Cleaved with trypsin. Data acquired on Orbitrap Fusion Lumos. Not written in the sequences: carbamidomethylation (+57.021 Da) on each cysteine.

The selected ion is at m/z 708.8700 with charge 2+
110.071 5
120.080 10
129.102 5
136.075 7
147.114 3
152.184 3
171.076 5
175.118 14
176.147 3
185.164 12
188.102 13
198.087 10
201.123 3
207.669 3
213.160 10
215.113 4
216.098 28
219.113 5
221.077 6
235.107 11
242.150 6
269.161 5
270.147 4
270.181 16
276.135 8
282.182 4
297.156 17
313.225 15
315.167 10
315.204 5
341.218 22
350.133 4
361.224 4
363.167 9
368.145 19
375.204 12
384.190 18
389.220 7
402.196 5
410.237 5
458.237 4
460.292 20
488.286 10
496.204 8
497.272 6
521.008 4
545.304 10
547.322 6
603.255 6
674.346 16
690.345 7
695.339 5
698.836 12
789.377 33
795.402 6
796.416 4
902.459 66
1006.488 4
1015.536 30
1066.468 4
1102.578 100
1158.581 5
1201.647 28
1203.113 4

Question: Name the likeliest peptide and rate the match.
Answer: NTVSIIDEEQLR (confidence 99%)

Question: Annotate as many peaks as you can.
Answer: 175.118 is y1 +R | 545.304 is y4 +EQL | 674.346 is y5 +E | 789.377 is y6 +D | 902.459 is y7 +I | 1015.536 is y8 +I | 1102.578 is y9 +S | 1201.647 is y10 +V | 216.098 is b2 +NT | 315.167 is b3 +V | 402.196 is b4 +S | 198.087 is b2-H2O | 297.156 is b3-H2O | 384.190 is b4-H2O | 497.272 is b5-H2O | 188.102 is a2 | 201.123 is int. TV | 242.150 is int. QL

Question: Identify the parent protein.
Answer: Cylicin-2 (CYLC2, Q14093), residues 57 to 68.